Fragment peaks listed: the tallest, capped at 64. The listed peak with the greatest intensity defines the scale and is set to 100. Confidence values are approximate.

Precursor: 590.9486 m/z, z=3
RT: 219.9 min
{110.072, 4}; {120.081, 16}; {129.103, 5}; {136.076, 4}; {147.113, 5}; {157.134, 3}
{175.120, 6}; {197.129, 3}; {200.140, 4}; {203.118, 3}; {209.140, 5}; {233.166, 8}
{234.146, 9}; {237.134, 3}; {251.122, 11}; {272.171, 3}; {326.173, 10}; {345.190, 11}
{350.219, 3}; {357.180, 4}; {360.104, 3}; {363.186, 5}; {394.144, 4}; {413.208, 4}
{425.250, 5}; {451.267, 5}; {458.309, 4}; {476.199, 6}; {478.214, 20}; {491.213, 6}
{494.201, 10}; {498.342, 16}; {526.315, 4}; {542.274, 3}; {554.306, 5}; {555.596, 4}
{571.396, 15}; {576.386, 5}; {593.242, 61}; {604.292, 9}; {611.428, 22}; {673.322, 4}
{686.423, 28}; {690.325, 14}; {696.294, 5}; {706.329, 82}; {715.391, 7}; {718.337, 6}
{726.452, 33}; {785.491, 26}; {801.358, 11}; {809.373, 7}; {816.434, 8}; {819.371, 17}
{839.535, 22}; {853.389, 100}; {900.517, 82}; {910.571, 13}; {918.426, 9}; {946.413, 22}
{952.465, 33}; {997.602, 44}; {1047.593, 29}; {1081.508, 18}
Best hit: FMQSPVEVFIDDESK (very strong, 99%)
Modified residues: none
Elemental formula: C79H119N17O27S
Calculated monoisotopic mass: 1769.8182 Da
Precursor mass error: +3.3 ppm
Matched intensity: 47%
From protein: RNA helicase (BN1205_037430, B9Q0C6)
Neutral mass: 1769.824 Da
Order taken from the database: F1-S4, P5-V6
Ion assignments:
- 120.081: immonium F
- 129.103: y1-H2O
- 147.113: y1
- 197.129: internal PV
- 234.146: y2
- 251.122: a2
- 326.173: internal PVE
- 360.104: internal DDE
- 363.186: y3
- 476.199: b4-H2O
- 478.214: y4
- 491.213: internal FIDD
- 494.201: b4
- 593.242: y5
- 690.325: b6
- 706.329: y6
- 801.358: b7-H2O
- 819.371: b7
- 853.389: y7
- 918.426: b8
- 952.465: y8
- 1081.508: y9

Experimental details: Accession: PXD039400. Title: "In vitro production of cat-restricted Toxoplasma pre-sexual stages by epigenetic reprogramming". Species in the dataset: Homo sapiens and Toxoplasma gondii RH. Conditions of this sample: strain: RH AP2XII-1 mAID / AP2XI-2 mAID; material: infected human foreskin fibroblast cells; genotype: AP2XII-1 and AP2XI-2 conditional double knockdown (auxin-inducible degron); treatment: indole-3-acetic acid (AP2 depletion); time: 48 h; medium: DMEM with 10% fetal bovine serum. Proteolysis: trypsin. Acquired on Q Exactive HF.